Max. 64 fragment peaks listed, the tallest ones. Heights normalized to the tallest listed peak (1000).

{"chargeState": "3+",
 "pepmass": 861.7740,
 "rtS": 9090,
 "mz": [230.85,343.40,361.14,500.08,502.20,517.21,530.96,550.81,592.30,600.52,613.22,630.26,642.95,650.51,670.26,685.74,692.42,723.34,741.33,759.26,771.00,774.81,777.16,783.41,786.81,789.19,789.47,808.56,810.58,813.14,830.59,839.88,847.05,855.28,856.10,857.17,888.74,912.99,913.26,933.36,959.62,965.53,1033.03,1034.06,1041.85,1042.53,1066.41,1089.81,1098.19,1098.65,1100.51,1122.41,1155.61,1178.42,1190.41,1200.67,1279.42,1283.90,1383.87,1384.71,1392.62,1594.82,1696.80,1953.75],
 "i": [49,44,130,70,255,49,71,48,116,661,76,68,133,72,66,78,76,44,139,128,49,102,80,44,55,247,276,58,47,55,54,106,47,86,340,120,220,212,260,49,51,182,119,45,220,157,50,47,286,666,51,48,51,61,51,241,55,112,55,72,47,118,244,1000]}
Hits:
#1 FAGILQENNILAVPGTAFGGPGHFR - probable
PTMs: none
Elemental formula: C119H179N33O32
Mass error: -15.2 ppm
Intensity explained: 48%
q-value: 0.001
Protein match: Aminotransferase (aspC, K0NIN9)
Location: 341-365
Measured neutral mass: 2582.300 Da
Fragment matches: 1953.75 is y(19), 600.52 is y(12) 2+, 1098.19 is y(21) 2+, 913.26 is y(18) 2+, 502.20 is b(5), 789.19 is y(23) 3+, 1200.67 is y(12), 1041.85 is y(20) 2+, 741.33 is b(7)-H2O or b(14) 2+, 642.95 is b(12) 2+, 361.14 is a(4), 759.26 is b(7), 855.28 is b(17) 2+ or b(8)-H2O, 685.74 is y(14) 2+, 692.42 is b(13) 2+, 650.51 is y(13) 2+, 630.26 is b(6), 670.26 is y(6), 1383.87 is b(13), 1100.51 is b(10), 1122.41 is b(23)-H2O 2+

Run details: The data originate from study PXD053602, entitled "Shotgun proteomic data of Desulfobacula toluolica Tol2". The sample was sourced from Desulfobacula toluolica Tol2. Cell pellets lysed in urea/thiourea buffer, reduced, alkylated, trypsin digested in solution; 1 µg peptides separated by nanoLC (25 cm C18, 240-min gradient) and analysed on an amaZon speed ETD ion trap, positive mode, top-20 MS/MS. Sample conditions: strain: Tol2; material: cells. Enzymatic digestion was performed using trypsin. The mass spectrometer was Bruker Daltonics amaZon series. Fragment masses are of low resolution, good to about 0.5 m/z.